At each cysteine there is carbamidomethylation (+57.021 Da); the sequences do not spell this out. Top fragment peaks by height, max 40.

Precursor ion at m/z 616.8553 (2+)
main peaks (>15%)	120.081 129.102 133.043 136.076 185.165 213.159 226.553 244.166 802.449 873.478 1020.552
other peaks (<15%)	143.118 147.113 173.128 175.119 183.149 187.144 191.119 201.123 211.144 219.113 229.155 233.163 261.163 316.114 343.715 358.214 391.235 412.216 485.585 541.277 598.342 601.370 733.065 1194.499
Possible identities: {"VIFASNPLFPK": "99%"}
Mods: none; Mass error: -0.4 ppm; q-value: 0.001; Protein: HAD family hydrolase (CBS1_04765, A0ABX5QRK2); Protein positions: 120-130; Taxon: Fervidobacterium changbaicum; Neutral mass: 1231.696 Da; Residues the ladder does not order: V1-I2, P7-L8
Fragment assignments: immonium F at 120.08, y1-H2O at 129.10, y1 at 147.11, internal PL-CO at 183.15, a2 at 185.17, internal FA-CO at 191.12, internal PL at 211.14, b2 at 213.16, internal FA at 219.11, y2 at 244.17, y6(2+) at 358.21, y3 at 391.24, y5 at 601.37, y7 at 802.45, y8 at 873.48, y9 at 1020.55

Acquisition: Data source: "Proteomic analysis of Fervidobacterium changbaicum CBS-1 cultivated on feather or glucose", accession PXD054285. The sample under study is from Fervidobacterium changbaicum. Sample details: strain: CBS-1; genome: CP026721. The digest was prepared with trypsin. Instrument of acquisition: Orbitrap Exploris 480.